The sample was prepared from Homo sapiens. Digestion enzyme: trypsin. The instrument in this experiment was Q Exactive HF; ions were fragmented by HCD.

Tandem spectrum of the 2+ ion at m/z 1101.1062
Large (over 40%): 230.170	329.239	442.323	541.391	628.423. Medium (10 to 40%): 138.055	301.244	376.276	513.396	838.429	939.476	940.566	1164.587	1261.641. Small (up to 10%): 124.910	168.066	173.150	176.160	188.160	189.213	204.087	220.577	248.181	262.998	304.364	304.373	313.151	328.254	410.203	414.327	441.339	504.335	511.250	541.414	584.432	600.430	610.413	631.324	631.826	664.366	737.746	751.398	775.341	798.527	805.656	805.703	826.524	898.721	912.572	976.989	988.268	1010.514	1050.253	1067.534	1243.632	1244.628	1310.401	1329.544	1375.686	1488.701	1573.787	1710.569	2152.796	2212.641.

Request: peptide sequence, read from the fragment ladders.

With m/z 1101.1062 and charge 2+, the precursor has a neutral mass of 2200.198 Da.

y-ion ladder, read starting at the C-terminus, from H2O plus a proton (19.018):
y1 376.276: +357.258 = K(+229.16)
y2 504.335: +128.059 = Q
y3 664.366: +160.031 = C(+57.02)
y4 751.398: +87.032 = S
y5 838.429: +87.031 = S
y6 939.476: +101.047 = T
y7 1010.514: +71.038 = A
y8 1067.534: +57.020 = G
y9 1164.587: +97.053 = P
y10 1261.641: +97.054 = P
y11 1375.686: +114.045 = N
y13 1573.787: +198.101 = a gap (could be P + T, in either order)
Last y -> MH+ (whole peptide): 627.42 = an unresolved gap

b ladder as read from the N-terminus, with a proton (1.007) as the base:
b1 329.239: +328.232 = V with the terminal +229.16
b2 442.323: +113.084 = L/I
b3 541.391: +99.068 = V
b4 628.423: +87.032 = S
b6 826.524: +198.101 = a gap (could be P + T, in either order)
b7 940.566: +114.042 = N

These steps get as far as [+229.1629]-VLVS(198.101 Da)NPPGATSSC[+57.0215]QK[+229.1629], leaving the gaps open. Each L may be isoleucine.

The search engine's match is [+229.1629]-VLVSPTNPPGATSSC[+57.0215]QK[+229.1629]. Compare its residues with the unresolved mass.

198.101: PT, 198.100 by calculation
The whole peptide comes to 2200.193 Da, against 2200.198 measured.

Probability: 0.99
Matched peaks: tag ion 230.170, a(1) 301.244, internal-PTN 313.151, b(1) 329.239, y(1) 376.276, internal-PTNP 410.203, a(2) 414.327, b(2) 442.323, y(2) 504.335, internal-PPGATS 511.250, a(3) 513.396, b(3) 541.391, a(4) 600.430, b(4)-H2O 610.413, b(4) 628.423, y(10) 2+ 631.324, y(10) 2+ 13C 631.826, y(3) 664.366, y(4) 751.398, a(6) 798.527, b(6) 826.524, y(5) 838.429, a(7) 912.572, y(6) 939.476, b(7) 940.566, y(7) 1010.514, y(8) 1067.534, y(9) 1164.587, y(10)-H2O 1243.632, y(10)-H2O 13C 1244.628, y(10) 1261.641, y(11) 1375.686, y(13) 1573.787